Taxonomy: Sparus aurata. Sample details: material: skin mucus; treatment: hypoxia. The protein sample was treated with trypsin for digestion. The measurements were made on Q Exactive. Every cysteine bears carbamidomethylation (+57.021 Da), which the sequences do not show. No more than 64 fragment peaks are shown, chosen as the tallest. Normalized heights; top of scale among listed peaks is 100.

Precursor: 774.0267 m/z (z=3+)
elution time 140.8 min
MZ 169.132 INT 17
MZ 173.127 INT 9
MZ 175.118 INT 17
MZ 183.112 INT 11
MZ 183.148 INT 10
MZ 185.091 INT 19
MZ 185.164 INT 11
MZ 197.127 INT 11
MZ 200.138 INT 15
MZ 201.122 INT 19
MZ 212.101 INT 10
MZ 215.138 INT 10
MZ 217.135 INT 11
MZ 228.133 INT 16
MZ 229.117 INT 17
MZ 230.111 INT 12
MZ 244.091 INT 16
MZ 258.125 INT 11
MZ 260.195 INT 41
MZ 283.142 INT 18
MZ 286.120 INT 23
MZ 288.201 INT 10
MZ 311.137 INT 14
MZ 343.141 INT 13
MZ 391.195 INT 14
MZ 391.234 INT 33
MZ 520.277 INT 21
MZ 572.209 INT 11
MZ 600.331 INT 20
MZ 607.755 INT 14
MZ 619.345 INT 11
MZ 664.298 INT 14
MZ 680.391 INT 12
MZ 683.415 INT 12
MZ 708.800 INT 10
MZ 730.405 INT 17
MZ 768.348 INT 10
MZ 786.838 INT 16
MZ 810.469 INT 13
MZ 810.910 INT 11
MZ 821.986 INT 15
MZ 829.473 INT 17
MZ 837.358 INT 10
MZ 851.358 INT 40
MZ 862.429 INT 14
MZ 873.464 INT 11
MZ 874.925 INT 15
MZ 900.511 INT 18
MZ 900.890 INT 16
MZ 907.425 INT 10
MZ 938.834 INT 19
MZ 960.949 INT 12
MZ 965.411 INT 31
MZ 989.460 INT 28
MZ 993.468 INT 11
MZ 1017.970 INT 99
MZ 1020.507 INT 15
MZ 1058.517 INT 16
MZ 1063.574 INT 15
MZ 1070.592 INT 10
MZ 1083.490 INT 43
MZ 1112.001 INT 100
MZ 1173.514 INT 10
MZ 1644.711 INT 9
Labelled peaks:
y2 260.195
y3 391.234
y4 520.277
y5 619.345
y7 862.429
y8 993.468
y14^2+ 874.925
y16^2+ 960.949
y17^2+ 989.460
y18^2+ 1017.970
y19^2+ 1083.490
y20^2+ 1112.001
b3 286.120
b4 343.141
b7 572.209
b12^2+ 607.755
b13^2+ 664.298
b15^2+ 786.838
b16^2+ 851.358
b17^2+ 900.890
b18^2+ 965.411
a3 258.125
parent-NH3^3+ 768.348
int VE-CO 201.122
int VE 229.117
int NE 244.091
Peptide call: PGMGGGDEERVELMNEVEMLK (secure)
Mods: none | Elemental formula: C95H158N26O35S3 | Calculated mass: 2319.0545 Da | Matched intensity: 57% | Bonds covered: 14 of 20 | Protein: Microtubule-associated protein RP/EB family member 1 (MAPRE1, A0A671Z0T7) | Residues: 178-198 | Protein's organism: Sparus aurata | Observed mass: 2319.058 Da